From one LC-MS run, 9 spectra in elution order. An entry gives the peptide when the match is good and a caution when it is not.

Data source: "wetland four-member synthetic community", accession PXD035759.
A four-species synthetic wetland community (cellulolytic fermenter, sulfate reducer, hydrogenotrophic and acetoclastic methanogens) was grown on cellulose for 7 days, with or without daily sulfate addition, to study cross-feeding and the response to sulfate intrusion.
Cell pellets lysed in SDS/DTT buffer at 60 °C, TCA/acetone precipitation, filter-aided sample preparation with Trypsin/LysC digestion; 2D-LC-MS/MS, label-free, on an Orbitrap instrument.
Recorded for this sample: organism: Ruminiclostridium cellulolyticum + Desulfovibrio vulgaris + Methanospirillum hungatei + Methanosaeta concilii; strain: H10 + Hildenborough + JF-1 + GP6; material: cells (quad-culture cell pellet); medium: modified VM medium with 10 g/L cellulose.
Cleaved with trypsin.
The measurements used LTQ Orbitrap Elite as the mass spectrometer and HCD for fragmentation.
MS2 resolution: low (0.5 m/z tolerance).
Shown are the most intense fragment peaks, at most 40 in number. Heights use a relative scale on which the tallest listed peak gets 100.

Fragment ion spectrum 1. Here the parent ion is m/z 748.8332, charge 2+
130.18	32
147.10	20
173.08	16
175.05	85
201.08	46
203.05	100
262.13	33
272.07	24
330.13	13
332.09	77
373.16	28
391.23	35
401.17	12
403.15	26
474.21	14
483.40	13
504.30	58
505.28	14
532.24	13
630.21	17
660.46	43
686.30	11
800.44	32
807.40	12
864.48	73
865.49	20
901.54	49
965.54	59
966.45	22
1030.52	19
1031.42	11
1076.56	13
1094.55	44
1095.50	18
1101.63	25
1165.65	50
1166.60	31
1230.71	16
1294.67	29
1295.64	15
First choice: MAQ(deam)AETGM(ox)GVIEDK (99%)
Matched intensity: 73%
Organism: Ruminiclostridium cellulolyticum
Assigned peaks: 203.05 b2; 175.05 a2; 332.09 b3; 864.48 y8; 965.54 y9; 504.30 y4; 1165.65 y11; 1094.55 y10; 660.46 y6; 391.23 y3; 262.13 y2; 1166.60 y11 M+1; 1294.67 y12; 373.16 y3-18; 403.15 b4; 966.45 y9 M+1; 147.10 y1; 865.49 y8 M+1; 1095.50 y10 M+1; 1295.64 y12 M+1; 505.28 y4 M+1; 1076.56 y10-18; 532.24 b5; 483.40 y9^2; 807.40 y7

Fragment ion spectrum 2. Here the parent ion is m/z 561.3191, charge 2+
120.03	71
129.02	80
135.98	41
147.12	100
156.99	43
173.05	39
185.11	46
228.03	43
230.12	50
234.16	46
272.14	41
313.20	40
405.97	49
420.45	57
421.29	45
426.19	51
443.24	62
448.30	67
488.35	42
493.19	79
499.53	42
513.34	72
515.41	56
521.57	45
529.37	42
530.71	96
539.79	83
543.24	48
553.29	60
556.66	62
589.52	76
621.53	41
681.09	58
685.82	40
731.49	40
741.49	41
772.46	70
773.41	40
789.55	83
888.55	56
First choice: RISGDIFVSK (35%); or DRVKFLESK (25%)
More than one peptide fits the precursor and some of the fragments.
Assigned peaks for the leading candidate: 147.12 y1; 789.55 b7; 129.02 a1 or y1-18; 120.03 imm F; 888.55 b8; 234.16 y2; 529.37 b5

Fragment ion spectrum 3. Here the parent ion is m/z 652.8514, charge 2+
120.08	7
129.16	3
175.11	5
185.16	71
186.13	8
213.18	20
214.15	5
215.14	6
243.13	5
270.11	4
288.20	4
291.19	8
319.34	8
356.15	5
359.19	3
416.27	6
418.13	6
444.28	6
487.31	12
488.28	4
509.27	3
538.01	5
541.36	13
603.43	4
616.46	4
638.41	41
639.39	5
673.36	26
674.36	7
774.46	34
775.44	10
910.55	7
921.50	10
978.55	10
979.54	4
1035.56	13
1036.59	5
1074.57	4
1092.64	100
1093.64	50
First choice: VIGGGFTGQ(deam)AGAIR (95%)
Matched intensity: 76%
Organism: Ruminiclostridium cellulolyticum
Assigned peaks: 1092.64 y12; 185.16 a2; 1093.64 y12 M+1; 774.46 y8; 673.36 y7; 213.18 b2; 1035.56 y11; 487.31 y5; 775.44 y8 M+1; 921.50 y9; 978.55 y10; 120.08 imm F; 674.36 y7 M+1; 416.27 y4; 175.11 y1; 1036.59 y11 M+1; 488.28 y5 M+1; 603.43 y13^2; 616.46 y6; 288.20 y2; 270.11 b3; 1074.57 y12-18; 979.54 y10 M+1; 359.19 y3

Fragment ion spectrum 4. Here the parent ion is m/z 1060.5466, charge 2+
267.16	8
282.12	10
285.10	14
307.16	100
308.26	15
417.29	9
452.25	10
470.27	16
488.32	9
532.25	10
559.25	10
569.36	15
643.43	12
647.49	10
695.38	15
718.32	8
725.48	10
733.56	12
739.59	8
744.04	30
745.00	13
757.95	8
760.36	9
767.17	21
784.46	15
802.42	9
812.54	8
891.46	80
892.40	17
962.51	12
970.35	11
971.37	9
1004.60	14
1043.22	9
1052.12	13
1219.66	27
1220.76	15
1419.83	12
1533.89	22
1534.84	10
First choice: PTTSTVNTVTNIPVYDNGVK (99%)
Matched intensity: 46%
Organism: Ruminiclostridium cellulolyticum
Peptide ends: one end was not made by the enzyme
Assigned peaks: 891.46 y8; 1219.66 y11; 1533.89 y14; 892.40 y8 M+1; 470.27 b5-18; 569.36 b6-18; 1220.76 y11 M+1; 695.38 y6; 784.46 b8-18; 1004.60 y9; 1419.83 y13; 282.12 b3-18; 532.25 y5; 1534.84 y14 M+1; 417.29 y4; 488.32 b5; 802.42 b8

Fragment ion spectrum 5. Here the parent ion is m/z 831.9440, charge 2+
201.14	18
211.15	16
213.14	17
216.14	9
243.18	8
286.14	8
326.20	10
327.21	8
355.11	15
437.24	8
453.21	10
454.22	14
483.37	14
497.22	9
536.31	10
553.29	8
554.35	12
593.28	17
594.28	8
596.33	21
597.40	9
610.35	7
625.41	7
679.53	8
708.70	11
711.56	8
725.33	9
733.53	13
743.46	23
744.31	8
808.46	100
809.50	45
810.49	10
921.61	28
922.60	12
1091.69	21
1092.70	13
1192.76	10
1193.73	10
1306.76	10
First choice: EVGANTGLLPSAVQLHG (99%)
Matched intensity: 64%
Organism: Ruminiclostridium cellulolyticum
Peptide ends: one end was not made by the enzyme
Assigned peaks: 808.46 y8; 809.50 y8 M+1; 921.61 y9; 1091.69 y11; 201.14 a2; 213.14 y2; 211.15 b2-18; 454.22 b5-17 or y4; 1092.70 y11 M+1; 922.60 y9 M+1; 554.35 b6-18; 1192.76 y12; 326.20 y3; 453.21 b5-18; 536.31 y5-17; 1306.76 y13; 725.33 b8-17; 553.29 y5; 437.24 y4-17; 711.56 y7; 286.14 b3

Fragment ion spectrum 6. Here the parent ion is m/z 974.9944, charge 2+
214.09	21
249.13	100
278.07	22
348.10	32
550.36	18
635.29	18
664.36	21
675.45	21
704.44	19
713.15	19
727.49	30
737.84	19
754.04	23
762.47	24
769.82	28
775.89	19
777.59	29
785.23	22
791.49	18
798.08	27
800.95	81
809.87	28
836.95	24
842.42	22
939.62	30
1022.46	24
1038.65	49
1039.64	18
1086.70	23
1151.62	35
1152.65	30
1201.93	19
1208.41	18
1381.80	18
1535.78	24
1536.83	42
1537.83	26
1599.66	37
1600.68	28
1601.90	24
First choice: IGRPESTVVVIGGDGSFQM (80%)
Assigned peaks: 1038.65 b10; 1151.62 b11; 939.62 b9; 1152.65 b11 M+1; 798.08 y8; 278.07 y2; 1208.41 y12; 1039.64 b10 M+1

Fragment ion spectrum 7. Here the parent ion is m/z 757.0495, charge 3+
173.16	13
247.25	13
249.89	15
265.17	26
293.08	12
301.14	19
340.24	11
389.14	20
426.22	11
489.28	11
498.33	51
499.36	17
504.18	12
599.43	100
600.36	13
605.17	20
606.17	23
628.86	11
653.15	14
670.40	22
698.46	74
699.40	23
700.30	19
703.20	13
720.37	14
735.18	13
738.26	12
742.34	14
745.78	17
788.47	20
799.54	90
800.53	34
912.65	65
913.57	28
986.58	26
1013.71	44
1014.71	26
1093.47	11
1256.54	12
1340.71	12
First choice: EYNDTDIQNYTLTVTPILR (99%)
Matched intensity: 79%
Organism: Ruminiclostridium cellulolyticum
Peptide ends: one end was not made by the enzyme
Assigned peaks: 599.43 y5; 799.54 y7; 698.46 y6; 912.65 y8; 498.33 y4; 1013.71 y9; 800.53 y7 M+1; 913.57 y8 M+1; 265.17 a2; 1014.71 y9 M+1; 606.17 b5-17; 699.40 y6 M+1; 670.40 b11-18^2; 389.14 b3-18; 605.17 b5-18; 499.36 y4 M+1; 249.89 y4^2; 720.37 b6-18; 600.36 y5 M+1; 504.18 b4-18; 1256.54 b10; 293.08 b2; 738.26 b6; 1093.47 b9; 628.86 b10^2; 426.22 b7^2

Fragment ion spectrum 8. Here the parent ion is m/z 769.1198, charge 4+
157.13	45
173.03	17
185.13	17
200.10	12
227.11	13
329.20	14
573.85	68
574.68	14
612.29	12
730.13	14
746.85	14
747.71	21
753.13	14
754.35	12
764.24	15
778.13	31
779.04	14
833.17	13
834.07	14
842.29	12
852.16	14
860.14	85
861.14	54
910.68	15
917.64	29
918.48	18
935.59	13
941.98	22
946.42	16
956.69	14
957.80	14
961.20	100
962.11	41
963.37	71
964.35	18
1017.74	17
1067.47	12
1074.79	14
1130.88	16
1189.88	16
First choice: AEQYFGVENLSDPENMTISHHVNQALK selected as M+2 (90%)
Matched intensity: 49%
Organism: Ruminiclostridium cellulolyticum
Assigned peaks: 961.20 y17^2; 860.14 y15^2; 963.37 b17^2; 573.85 y15^3 or y10^2; 917.64 y16^2; 1017.74 y18^2; 173.03 a2; 946.42 y8; 764.24 precursor-18^4; 1074.79 y19^2; 746.85 y13^2; 329.20 b3; 834.07 b22^3; 612.29 y16^3

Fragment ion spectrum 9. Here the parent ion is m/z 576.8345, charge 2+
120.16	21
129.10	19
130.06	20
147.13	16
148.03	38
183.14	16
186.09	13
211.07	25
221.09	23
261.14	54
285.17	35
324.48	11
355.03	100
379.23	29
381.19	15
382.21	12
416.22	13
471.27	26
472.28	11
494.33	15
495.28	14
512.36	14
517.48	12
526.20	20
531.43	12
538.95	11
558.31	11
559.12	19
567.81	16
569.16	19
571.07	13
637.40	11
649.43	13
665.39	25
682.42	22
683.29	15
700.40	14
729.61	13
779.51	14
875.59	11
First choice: NAVNIGLPIIE (99%)
Matched intensity: 39%
Organism: Ruminiclostridium cellulolyticum
Peptide ends: one end was not made by the enzyme
Assigned peaks: 261.14 y2; 148.03 y1; 285.17 b3; 471.27 y4; 665.39 b7-17; 682.42 b7; 130.06 y1-18; 567.81 precursor-18^2; 494.33 b5-18; 381.19 b4-18; 512.36 b5; 779.51 b8; 186.09 b2; 875.59 b9-17